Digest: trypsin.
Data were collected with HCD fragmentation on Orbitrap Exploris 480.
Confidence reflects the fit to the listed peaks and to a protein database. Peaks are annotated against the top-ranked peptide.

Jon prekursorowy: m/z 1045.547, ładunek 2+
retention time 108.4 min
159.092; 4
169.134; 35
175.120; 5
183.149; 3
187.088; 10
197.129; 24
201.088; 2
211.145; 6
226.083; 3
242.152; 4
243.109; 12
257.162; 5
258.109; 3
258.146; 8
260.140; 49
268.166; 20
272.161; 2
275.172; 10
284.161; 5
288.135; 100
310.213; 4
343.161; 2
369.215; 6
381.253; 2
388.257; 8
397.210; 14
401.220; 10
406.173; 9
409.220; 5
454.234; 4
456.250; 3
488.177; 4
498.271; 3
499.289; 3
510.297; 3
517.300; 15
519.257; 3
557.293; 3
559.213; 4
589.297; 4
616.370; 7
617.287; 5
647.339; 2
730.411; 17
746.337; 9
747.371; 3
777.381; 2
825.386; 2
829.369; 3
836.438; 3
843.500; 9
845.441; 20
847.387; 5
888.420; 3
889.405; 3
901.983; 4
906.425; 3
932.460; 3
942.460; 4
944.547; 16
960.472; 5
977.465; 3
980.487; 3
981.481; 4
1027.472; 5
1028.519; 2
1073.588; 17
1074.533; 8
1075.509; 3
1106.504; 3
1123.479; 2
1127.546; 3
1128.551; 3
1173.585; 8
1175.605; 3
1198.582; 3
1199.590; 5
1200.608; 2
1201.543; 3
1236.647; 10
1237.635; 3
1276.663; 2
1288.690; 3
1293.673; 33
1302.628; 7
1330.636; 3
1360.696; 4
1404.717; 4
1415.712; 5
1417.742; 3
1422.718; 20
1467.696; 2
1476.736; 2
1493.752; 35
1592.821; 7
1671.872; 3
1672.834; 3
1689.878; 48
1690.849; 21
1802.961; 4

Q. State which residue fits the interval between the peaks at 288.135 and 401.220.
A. The two peaks differ by 113.085; this matches leucine or isoleucine (L/I), residue mass 113.084.

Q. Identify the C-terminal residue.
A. K (lysine).

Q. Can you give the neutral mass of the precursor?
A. Result 2089.079 Da; calc: (m/z − 1.00728) × 2.

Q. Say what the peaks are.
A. y2 +QK = 275.172, y3 +I = 388.257, y4 +E = 517.300, y5 +V = 616.370, y6 +N = 730.411, y7 +L = 843.500, y8 +T = 944.547, y9 +E = 1073.588, y10 +Y = 1236.647, y11 +G = 1293.673, y11^2 = 647.339, y12 +E = 1422.718, y13 +A = 1493.752, y14 +V = 1592.821, y15 +P = 1689.878, y15^2 = 845.441, y16 +L = 1802.961, y16^2 = 901.983, b2 +TW = 288.135, b3 +L = 401.220, b4 +P = 498.271, y2-H2O = 257.162, y2-NH3 = 258.146, y4-H2O = 499.289, y12-H2O = 1404.717, y13-NH3 = 1476.736, y15-H2O = 1671.872, y15-NH3 = 1672.834, b8-H2O = 836.438, a2 = 260.140, int PV-CO = 169.134, int LP-CO = 183.149, int PV = 197.129, int AE = 201.088, int LP = 211.145, int IQ = 242.152, int AEG = 258.109, int PVA = 268.166, int LPV = 310.213, int NVE = 343.161, int LPVA = 381.253, int PVAE = 397.210, int PVAEG = 454.234, int LNVE = 456.250, immonium W = 159.092

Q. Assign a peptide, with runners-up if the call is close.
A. TWLPVAEGYETLNVEIQK, probability 99%

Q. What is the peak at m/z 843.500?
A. For m/z 843.500, the assignment is y7: the last 7 residues (LNVEIQK), charge 1+.

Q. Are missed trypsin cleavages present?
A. No missed sites.